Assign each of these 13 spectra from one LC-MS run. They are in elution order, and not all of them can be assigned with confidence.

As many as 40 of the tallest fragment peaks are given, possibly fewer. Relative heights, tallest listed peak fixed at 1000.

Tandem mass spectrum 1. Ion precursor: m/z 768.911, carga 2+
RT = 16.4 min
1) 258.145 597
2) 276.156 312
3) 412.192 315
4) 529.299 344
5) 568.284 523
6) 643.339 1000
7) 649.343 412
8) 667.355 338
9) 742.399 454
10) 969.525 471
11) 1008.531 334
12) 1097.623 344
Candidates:
* TGGSHKVQVGGPGVEK (prob. 90%)
Fragment matches: [(276.156, "y2+ +EK"), (529.299, "y5+ +PGV"), (643.339, "y7+ +GG"), (742.399, "y8+ +V"), (969.525, "y10+ +VQ"), (1097.623, "y11+ +K"), (568.284, "b6+"), (667.355, "b7+ +V"), (1008.531, "b11+"), (258.145, "y2-H2O+"), (649.343, "b7-H2O+")]

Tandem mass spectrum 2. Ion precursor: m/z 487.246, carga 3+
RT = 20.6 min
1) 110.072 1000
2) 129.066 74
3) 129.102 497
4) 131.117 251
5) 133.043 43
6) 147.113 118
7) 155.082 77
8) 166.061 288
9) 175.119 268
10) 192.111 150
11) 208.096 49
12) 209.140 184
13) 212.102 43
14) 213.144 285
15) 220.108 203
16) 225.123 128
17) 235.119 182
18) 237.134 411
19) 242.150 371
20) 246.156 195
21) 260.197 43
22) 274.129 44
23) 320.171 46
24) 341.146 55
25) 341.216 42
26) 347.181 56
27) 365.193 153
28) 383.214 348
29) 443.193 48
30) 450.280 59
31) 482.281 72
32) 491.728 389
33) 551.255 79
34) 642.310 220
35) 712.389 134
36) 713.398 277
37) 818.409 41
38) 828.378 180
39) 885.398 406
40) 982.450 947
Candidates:
* IQVHPGGEC(cam)VHAR (prob. 99%)
Fragment matches: [(175.119, "y1+ +R"), (246.156, "y2+ +A"), (383.214, "y3+ +H"), (192.111, "y3++"), (482.281, "y4+ +V"), (642.310, "y5+ +C(cam)"), (828.378, "y7+ +GE"), (885.398, "y8+ +G"), (982.450, "y9+ +P"), (491.728, "y9++"), (242.150, "b2+ +IQ"), (341.216, "b3+ +V"), (818.409, "b8+"), (551.255, "y10-H2O++"), (225.123, "b2-NH3+"), (155.082, "int(PG)"), (209.140, "int(VH-CO)"), (212.102, "int(PGG)"), (235.119, "int(HP)"), (237.134, "int(VH)"), (341.146, "int(PGGE)"), (365.193, "int(QVH)"), (110.072, "imm(H)"), (133.043, "imm(C(cam))")]

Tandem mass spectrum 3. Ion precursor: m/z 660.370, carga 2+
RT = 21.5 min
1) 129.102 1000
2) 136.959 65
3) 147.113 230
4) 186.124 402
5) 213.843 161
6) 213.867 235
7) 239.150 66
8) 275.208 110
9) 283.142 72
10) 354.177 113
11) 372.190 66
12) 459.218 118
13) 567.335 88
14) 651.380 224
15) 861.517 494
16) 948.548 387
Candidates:
* ADGKSPITFQKK (prob. 99%)
Fragment matches: [(147.113, "y1+ +K"), (275.208, "y2+ +K"), (651.380, "y5+ +TFQ"), (861.517, "y7+ +PI"), (948.548, "y8+ +S"), (567.335, "y10++ +GK"), (372.190, "b4+"), (459.218, "b5+ +S"), (129.102, "y1-H2O+"), (354.177, "b4-H2O+"), (186.124, "int(GK)")]

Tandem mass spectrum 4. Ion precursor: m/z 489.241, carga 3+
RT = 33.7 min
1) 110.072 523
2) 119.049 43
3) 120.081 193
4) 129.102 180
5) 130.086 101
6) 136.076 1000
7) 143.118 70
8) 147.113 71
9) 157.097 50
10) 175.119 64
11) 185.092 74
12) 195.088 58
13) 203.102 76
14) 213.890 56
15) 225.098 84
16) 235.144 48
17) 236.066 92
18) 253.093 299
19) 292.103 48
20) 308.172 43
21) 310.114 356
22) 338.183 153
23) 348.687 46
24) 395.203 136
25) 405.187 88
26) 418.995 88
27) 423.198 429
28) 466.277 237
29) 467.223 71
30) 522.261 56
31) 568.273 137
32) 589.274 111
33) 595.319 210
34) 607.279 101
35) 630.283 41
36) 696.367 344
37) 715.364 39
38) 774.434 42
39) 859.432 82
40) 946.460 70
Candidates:
* DHGLPSYTEYRK (prob. 99%)
Fragment matches: [(147.113, "y1+ +K"), (466.277, "y3+ +YR"), (595.319, "y4+ +E"), (696.367, "y5+ +T"), (348.687, "y5++"), (859.432, "y6+ +Y"), (946.460, "y7+ +S"), (522.261, "y8++ +P"), (253.093, "b2+ +DH"), (310.114, "b3+ +G"), (423.198, "b4+ +L"), (607.279, "b6+ +PS"), (129.102, "y1-H2O+"), (130.086, "y1-NH3+"), (292.103, "b3-H2O+"), (405.187, "b4-H2O+"), (589.274, "b6-H2O+"), (225.098, "a2+"), (395.203, "a4+"), (157.097, "int(PS-CO)"), (185.092, "int(PS)"), (195.088, "int(HG)"), (308.172, "int(HGL)"), (110.072, "imm(H)"), (136.076, "imm(Y)")]

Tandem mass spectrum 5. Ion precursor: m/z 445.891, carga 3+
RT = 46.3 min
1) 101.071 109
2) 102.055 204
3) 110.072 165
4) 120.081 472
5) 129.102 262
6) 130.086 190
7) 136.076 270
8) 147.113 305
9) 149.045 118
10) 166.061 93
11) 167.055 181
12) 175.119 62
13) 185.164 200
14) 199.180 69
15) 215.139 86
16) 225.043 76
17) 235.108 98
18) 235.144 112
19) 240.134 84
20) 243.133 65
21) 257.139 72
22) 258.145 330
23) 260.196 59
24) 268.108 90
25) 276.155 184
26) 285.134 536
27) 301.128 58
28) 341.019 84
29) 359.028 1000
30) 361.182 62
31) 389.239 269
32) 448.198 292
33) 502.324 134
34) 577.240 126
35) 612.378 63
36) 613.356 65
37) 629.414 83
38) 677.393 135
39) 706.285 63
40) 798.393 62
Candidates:
* FHYEEQLLEK (prob. 99%)
Fragment matches: [(147.113, "y1+ +K"), (276.155, "y2+ +E"), (389.239, "y3+ +L"), (502.324, "y4+ +L"), (285.134, "b2+ +FH"), (448.198, "b3+ +Y"), (577.240, "b4+ +E"), (706.285, "b5+ +E"), (129.102, "y1-H2O+"), (130.086, "y1-NH3+"), (258.145, "y2-H2O+"), (613.356, "y5-NH3+"), (257.139, "a2+"), (215.139, "int(LE-CO)"), (243.133, "int(LE)"), (301.128, "int(HY)"), (101.071, "imm(Q)"), (102.055, "imm(E)"), (110.072, "imm(H)"), (120.081, "imm(F)"), (136.076, "imm(Y)")]

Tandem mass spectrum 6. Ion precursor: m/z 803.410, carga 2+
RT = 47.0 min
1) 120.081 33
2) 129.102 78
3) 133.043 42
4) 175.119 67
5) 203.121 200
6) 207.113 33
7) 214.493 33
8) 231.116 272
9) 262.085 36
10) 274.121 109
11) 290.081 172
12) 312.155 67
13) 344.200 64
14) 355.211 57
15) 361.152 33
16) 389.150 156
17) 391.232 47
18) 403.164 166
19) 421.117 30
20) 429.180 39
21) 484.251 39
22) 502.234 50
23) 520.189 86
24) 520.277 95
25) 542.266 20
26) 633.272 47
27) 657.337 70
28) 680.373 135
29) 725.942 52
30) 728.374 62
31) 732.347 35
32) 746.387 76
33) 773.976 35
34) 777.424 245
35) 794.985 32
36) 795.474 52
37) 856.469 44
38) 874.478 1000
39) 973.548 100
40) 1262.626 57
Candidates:
* MVIC(cam)EVPPPVEHAK (prob. 99%)
Fragment matches: [(355.211, "y3+ +HAK"), (484.251, "y4+ +E"), (680.373, "y6+ +PV"), (777.424, "y7+ +P"), (874.478, "y8+ +P"), (973.548, "y9+ +V"), (1262.626, "y11+ +C(cam)E"), (231.116, "b2+ +MV"), (344.200, "b3+ +I"), (633.272, "b5+ +C(cam)E"), (732.347, "b6+ +V"), (129.102, "y1-H2O+"), (856.469, "y8-H2O+"), (203.121, "a2+"), (262.085, "int(C(cam)E-CO)"), (274.121, "int(IC(cam))"), (290.081, "int(C(cam)E)"), (389.150, "int(C(cam)EV)"), (391.232, "int(VPPP)"), (403.164, "int(IC(cam)E)"), (502.234, "int(VIC(cam)E)"), (520.277, "int(PPPVE)"), (657.337, "int(PPPVEH)"), (133.043, "imm(C(cam))")]

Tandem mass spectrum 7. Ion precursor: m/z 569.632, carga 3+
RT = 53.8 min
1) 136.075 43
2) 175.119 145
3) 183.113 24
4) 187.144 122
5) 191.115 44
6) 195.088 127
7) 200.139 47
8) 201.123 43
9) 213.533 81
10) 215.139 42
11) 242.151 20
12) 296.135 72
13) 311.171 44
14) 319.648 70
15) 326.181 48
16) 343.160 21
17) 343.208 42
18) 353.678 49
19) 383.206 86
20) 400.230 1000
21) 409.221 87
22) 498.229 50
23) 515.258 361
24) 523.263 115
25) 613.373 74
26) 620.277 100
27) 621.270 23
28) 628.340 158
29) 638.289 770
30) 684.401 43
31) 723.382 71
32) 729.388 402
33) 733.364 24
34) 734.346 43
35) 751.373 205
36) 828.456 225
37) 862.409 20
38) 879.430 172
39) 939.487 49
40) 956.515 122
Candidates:
* HGTLNDIQVTIDGPAR (prob. 99%)
Fragment matches: [(175.119, "y1+ +R"), (343.208, "y3+ +PA"), (400.230, "y4+ +G"), (515.258, "y5+ +D"), (628.340, "y6+ +I"), (729.388, "y7+ +T"), (828.456, "y8+ +V"), (956.515, "y9+ +Q"), (195.088, "b2+ +HG"), (296.135, "b3+ +T"), (409.221, "b4+ +L"), (523.263, "b5+ +N"), (638.289, "b6+ +D"), (319.648, "b6++"), (751.373, "b7+ +I"), (879.430, "b8+ +Q"), (326.181, "y3-NH3+"), (383.206, "y4-NH3+"), (498.229, "y5-NH3+"), (939.487, "y9-NH3+"), (620.277, "b6-H2O+"), (733.364, "b7-H2O+"), (734.346, "b7-NH3+"), (862.409, "b8-NH3+"), (723.382, "a7+"), (183.113, "int(VT-H2O)"), (187.144, "int(TL-CO)"), (201.123, "int(VT)"), (215.139, "int(TL)"), (242.151, "int(IQ)"), (343.160, "int(LND)")]

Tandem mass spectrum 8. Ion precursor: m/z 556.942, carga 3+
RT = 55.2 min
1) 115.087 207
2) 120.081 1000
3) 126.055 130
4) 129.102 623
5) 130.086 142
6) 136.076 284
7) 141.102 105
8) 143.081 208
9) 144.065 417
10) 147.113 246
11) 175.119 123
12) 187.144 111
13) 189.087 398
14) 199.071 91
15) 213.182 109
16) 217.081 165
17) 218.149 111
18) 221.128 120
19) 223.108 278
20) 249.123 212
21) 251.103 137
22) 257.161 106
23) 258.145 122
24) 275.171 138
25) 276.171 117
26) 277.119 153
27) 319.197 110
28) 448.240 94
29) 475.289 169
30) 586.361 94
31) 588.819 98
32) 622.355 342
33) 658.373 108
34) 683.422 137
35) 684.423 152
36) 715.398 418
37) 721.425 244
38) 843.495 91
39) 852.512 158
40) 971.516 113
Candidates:
* DTFEGEFKGPIETAK (prob. 99%)
Fragment matches: [(147.113, "y1+ +K"), (218.149, "y2+ +A"), (319.197, "y3+ +T"), (448.240, "y4+ +E"), (658.373, "y6+ +PI"), (715.398, "y7+ +G"), (843.495, "y8+ +K"), (588.819, "y11++ +GEF"), (217.081, "b2+ +DT"), (129.102, "y1-H2O+"), (130.086, "y1-NH3+"), (199.071, "b2-H2O+"), (189.087, "a2+"), (120.081, "imm(F)")]

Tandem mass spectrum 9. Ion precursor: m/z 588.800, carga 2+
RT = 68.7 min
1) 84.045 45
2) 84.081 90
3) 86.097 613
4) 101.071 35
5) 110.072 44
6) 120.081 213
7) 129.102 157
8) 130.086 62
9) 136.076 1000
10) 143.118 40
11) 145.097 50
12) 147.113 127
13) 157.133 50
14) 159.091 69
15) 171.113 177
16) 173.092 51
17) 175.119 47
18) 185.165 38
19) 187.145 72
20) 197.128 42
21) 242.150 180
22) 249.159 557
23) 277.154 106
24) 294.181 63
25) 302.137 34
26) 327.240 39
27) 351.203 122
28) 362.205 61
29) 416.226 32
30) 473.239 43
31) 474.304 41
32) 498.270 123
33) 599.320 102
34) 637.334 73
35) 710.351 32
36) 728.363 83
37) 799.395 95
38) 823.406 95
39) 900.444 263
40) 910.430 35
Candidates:
* YLTAETFGFK (prob. 99%)
Fragment matches: [(147.113, "y1+ +K"), (294.181, "y2+ +F"), (351.203, "y3+ +G"), (498.270, "y4+ +F"), (599.320, "y5+ +T"), (728.363, "y6+ +E"), (799.395, "y7+ +A"), (900.444, "y8+ +T"), (277.154, "b2+ +YL"), (129.102, "y1-H2O+"), (130.086, "y1-NH3+"), (710.351, "y6-H2O+"), (249.159, "a2+"), (145.097, "int(TA-CO)"), (173.092, "int(TA)"), (84.045, "imm(E-H2O)"), (84.081, "imm(K-NH3)"), (86.097, "imm(L/I)"), (120.081, "imm(F)"), (136.076, "imm(Y)")]
Looks chimeric with: LGAIWFQTNK (2+), giving b2+ 171.113, b3+ 242.150, y3+ 362.205, y5+ 637.334, y6+ 823.406

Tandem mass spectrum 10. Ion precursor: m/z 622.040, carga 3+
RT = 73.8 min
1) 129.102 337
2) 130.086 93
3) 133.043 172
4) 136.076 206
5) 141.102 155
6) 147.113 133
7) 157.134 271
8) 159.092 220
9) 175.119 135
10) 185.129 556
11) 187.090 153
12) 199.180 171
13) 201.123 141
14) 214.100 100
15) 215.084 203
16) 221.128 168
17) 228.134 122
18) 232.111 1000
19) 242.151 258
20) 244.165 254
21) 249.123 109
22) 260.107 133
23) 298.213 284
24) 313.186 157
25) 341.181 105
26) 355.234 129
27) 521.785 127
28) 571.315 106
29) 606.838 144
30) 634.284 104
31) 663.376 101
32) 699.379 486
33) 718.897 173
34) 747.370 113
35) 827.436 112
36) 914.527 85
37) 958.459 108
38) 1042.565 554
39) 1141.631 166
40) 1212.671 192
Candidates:
* LALIQLAVGASKPENLAR (prob. 90%)
Fragment matches: [(175.119, "y1+ +R"), (699.379, "y6+"), (1042.565, "y10+"), (521.785, "y10++"), (1141.631, "y11+ +V"), (571.315, "y11++"), (1212.671, "y12+ +A"), (606.838, "y12++"), (663.376, "y13++ +L"), (185.129, "b2+ +LA"), (298.213, "b3+ +L"), (718.897, "y14-NH3++"), (157.134, "a2+"), (228.134, "int(NL)"), (242.151, "int(IQ)"), (313.186, "int(QLA)"), (355.234, "int(LIQ)")]

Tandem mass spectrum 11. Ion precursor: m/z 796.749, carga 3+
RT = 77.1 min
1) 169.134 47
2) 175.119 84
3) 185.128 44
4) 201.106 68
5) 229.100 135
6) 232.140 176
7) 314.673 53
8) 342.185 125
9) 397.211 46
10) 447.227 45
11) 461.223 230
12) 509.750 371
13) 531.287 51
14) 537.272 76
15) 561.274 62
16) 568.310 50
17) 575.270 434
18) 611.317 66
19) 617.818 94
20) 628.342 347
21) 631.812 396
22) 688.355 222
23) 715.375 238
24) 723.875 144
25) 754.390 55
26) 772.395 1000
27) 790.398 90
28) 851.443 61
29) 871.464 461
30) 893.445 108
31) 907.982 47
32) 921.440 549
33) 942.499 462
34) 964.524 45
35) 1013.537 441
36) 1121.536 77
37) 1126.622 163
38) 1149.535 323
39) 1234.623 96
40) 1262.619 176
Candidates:
* HRLYYGMPMLSAAVGLPGLEGR (prob. 70%)
Fragment matches: [(175.119, "y1+ +R"), (232.140, "y2+ +G"), (531.287, "y5+ +GLE"), (628.342, "y6+ +P"), (314.673, "y6++"), (1126.622, "y12+"), (790.398, "b6+"), (921.440, "b7+ +M"), (461.223, "b7++"), (509.750, "b8++ +P"), (1149.535, "b9+ +M"), (575.270, "b9++"), (1262.619, "b10+ +L"), (631.812, "b10++"), (611.317, "y6-NH3+"), (772.395, "b6-H2O+"), (893.445, "a7+"), (1121.536, "a9+"), (1234.623, "a10+"), (201.106, "int(MP-CO)"), (229.100, "int(MP)"), (342.185, "int(PML)"), (397.211, "int(PGLE)")]

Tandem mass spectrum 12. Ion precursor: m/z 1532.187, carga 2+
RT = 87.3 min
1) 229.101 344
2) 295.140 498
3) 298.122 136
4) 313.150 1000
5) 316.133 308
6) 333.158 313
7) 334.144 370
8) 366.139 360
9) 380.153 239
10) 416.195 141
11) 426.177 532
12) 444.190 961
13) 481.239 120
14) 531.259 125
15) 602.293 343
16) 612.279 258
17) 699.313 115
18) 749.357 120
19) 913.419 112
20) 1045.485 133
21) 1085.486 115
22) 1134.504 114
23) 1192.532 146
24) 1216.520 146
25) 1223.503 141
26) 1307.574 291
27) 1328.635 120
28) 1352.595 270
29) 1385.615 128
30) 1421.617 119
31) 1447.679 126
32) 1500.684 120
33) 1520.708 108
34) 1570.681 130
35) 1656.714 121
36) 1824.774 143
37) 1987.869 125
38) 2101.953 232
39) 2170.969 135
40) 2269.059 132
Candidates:
* MPSQPASGFAAFGTAGFGHADFDYISVMPS (prob. 90%)
Fragment matches: [(334.144, "y3+ +MPS"), (229.101, "b2+ +MP"), (316.133, "b3+ +S"), (444.190, "b4+ +Q"), (612.279, "b6+ +PA"), (699.313, "b7+ +S"), (1045.485, "b11+"), (1192.532, "b12+ +F"), (1134.504, "b23++"), (298.122, "b3-H2O+"), (426.177, "b4-H2O+"), (1987.869, "b21-H2O+"), (1307.574, "b26-NH3++"), (416.195, "a4+"), (295.140, "int(PSQ-H2O)"), (313.150, "int(PSQ)"), (333.158, "int(AGFG)"), (481.239, "int(PSQPA)"), (531.259, "int(PASGFA)")]

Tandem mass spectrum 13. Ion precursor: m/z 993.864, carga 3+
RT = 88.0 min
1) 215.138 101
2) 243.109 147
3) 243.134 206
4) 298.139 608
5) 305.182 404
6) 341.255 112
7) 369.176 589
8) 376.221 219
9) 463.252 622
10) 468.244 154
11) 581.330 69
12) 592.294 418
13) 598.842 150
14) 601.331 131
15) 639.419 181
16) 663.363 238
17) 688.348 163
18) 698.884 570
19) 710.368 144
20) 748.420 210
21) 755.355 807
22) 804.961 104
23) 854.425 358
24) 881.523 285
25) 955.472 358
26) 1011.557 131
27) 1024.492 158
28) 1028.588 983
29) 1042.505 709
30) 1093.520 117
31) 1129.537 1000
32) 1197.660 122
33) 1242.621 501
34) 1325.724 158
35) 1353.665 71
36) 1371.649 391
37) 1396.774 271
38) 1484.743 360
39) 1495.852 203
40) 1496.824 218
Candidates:
* KLVQGLGGQFPAEAVLELSSTVYESATGK (prob. 99%)
Fragment matches: [(305.182, "y3+ +TGK"), (376.221, "y4+ +A"), (463.252, "y5+ +S"), (592.294, "y6+ +E"), (755.355, "y7+ +Y"), (854.425, "y8+ +V"), (955.472, "y9+ +T"), (1042.505, "y10+ +S"), (1129.537, "y11+ +S"), (1242.621, "y12+ +L"), (1484.743, "y14+ +LE"), (341.255, "b3+ +KLV"), (639.419, "b6+ +QGL"), (881.523, "b9+ +GGQ"), (1028.588, "b10+ +F"), (598.842, "b12++ +PA"), (1325.724, "b13+ +E"), (663.363, "b13++"), (698.884, "b14++ +A"), (748.420, "b15++ +V"), (804.961, "b16++ +L"), (369.176, "y7-H2O++"), (1024.492, "y10-H2O+"), (1353.665, "y13-H2O+"), (1011.557, "b10-NH3+"), (215.138, "int(LE-CO)"), (243.109, "int(GGQ)"), (243.134, "int(LE)"), (298.139, "int(PAE)"), (468.244, "int(PAEAV)"), (581.330, "int(PAEAVL)")]

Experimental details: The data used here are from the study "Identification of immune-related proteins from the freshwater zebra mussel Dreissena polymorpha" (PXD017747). The material is from Dreissena polymorpha. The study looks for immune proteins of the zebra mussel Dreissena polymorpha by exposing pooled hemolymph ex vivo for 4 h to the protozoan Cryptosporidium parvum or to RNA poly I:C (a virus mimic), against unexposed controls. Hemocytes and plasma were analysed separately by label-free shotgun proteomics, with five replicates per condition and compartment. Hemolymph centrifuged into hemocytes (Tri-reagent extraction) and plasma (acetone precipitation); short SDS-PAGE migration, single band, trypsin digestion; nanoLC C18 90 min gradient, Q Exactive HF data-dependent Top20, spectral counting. The proteins underwent trypsin digestion. Instrument used: Q Exactive HF.